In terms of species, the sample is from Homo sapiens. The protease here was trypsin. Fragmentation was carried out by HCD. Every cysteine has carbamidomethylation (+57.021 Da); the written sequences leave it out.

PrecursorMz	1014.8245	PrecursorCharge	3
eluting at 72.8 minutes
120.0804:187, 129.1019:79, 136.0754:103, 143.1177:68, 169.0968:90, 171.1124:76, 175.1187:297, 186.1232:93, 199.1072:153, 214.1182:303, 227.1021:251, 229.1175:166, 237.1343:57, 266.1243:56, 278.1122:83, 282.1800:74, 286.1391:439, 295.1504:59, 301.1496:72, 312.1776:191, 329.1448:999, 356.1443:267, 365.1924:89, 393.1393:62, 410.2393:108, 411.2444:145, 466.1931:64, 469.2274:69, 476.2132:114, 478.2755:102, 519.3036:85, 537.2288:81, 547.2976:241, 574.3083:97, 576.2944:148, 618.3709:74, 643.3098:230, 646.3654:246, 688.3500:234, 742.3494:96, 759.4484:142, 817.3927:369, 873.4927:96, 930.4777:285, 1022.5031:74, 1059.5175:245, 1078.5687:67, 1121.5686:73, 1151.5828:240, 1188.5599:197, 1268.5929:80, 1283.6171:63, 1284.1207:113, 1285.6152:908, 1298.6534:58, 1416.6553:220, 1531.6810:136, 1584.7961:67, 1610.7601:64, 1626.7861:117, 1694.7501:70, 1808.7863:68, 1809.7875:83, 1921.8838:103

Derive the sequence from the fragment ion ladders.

Neutral precursor mass: 3041.452 Da, from m/z 1014.8245 at charge 3+.

y ions read from the C-terminal end; the starting point is water plus a proton (19.018):
y1 175.1187: +156.1009 = R
y2 312.1776: +137.0589 = H
y3 411.2444: +99.0668 = V
y4 574.3083: +163.0639 = Y
y5 688.3500: +114.0417 = N
y6 817.3927: +129.0427 = E
y7 930.4777: +113.0850 = L/I
y8 1059.5175: +129.0398 = E
y9 1188.5599: +129.0424 = E
y10 1285.6152: +97.0553 = P
y11 1416.6553: +131.0401 = M
y12 1531.6810: +115.0257 = D
y13 1694.7501: +163.0691 = Y
y14 1808.7863: +114.0362 = N
y15 1921.8838: +113.0975 = L/I
How far from the last y ion to MH+? 1120.58 = unidentified residues

b ions: N-terminus first, starting mass one proton (1.007):
b2 214.1182: +213.1109 = perhaps G + R, or N + V (order unknown)
b3 329.1448: +115.0266 = D
b4 476.2132: +147.0684 = F
b 1022.5031: +546.2899 = unidentified residues
b 1121.5686: +99.0655 = V
b 1626.7861: +505.2175 = unidentified residues

These singly charged ions give only part of the sequence: {213.1109}DF{546.2899}VLNYDMPEELENYVHR. Mass does not tell L from I, so L stands for either.

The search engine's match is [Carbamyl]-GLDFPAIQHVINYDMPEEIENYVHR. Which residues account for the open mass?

[Carbamyl]-GL weighs 213.111, for the gap of 213.1109.
PAIQH weighs 546.291, for the gap of 546.2899.
Whole peptide: calculated 3041.434 Da, measured 3041.452.

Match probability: 0.99
Assigned peaks:
175.1187 → y1
312.1776 → y2
411.2444 → y3
574.3083 → y4
688.3500 → y5
817.3927 → y6
930.4777 → y7
1059.5175 → y8
1188.5599 → y9
1285.6152 → y10
643.3098 → y10++
1416.6553 → y11
1531.6810 → y12
1694.7501 → y13
1808.7863 → y14
1921.8838 → y15
1284.1207 → y21++
214.1182 → b2
329.1448 → b3
476.2132 → b4
1022.5031 → b9
1121.5686 → b10
1626.7861 → b14
295.1504 → y2-NH3
1268.5929 → y10-NH3
186.1232 → a2
301.1496 → a3
169.0968 → int(PA)
199.1072 → int(PE-CO)
227.1021 → int(PE)
229.1175 → int(LD)
237.1343 → int(HV)
266.1243 → int(QH)
278.1122 → int(NY)
282.1800 → int(PAI)
356.1443 → int(PEE)
365.1924 → int(QHV)
393.1393 → int(NYD)
410.2393 → int(PAIQ)
469.2274 → int(PEEI)
478.2755 → int(IQHV)
547.2976 → int(PAIQH)
646.3654 → int(PAIQHV)
120.0804 → imm(F)
136.0754 → imm(Y)
1809.7875 → y14 iso1